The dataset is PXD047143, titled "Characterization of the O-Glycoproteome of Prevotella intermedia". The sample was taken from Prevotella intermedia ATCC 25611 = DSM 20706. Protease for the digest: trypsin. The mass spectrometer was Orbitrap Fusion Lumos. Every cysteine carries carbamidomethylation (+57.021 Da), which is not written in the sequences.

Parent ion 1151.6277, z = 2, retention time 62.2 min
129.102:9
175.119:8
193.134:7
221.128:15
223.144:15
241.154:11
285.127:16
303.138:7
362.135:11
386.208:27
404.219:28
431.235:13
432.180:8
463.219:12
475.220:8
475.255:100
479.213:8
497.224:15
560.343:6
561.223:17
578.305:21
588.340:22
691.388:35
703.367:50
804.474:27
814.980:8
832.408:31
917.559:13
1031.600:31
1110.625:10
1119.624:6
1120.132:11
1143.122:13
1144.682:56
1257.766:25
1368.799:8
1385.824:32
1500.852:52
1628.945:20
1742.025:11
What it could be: {"(ac)-LM(ox)EELKDQILNIILFQQR": "90%"}
Mods: acetylation on the N-terminus and oxidation on M2
Chemical formula: C103H172N26O31S
Bonds covered: 15 of 17
Measured neutral mass: 2301.241 Da
Order taken from the database: L1-M2
Interpreted peaks: y1 175.119 | y3 431.235 | y4 578.305 | y5 691.388 | y6 804.474 | y7 917.559 | y8 1031.600 | y9 1144.682 | y10 1257.766 | y11 1385.824 | y12 1500.852 | y13 1628.945 | y13^2 814.980 | y14 1742.025 | b2 303.138 | b3 432.180 | b4 561.223 | y11-NH3 1368.799 | b2-H2O 285.127 | b4-CH4SO 497.224 | precursor-CH4SO^2 1119.624 | precursor-NH3^2 1143.122 | precursor-CH4SO^2 isotope 1120.132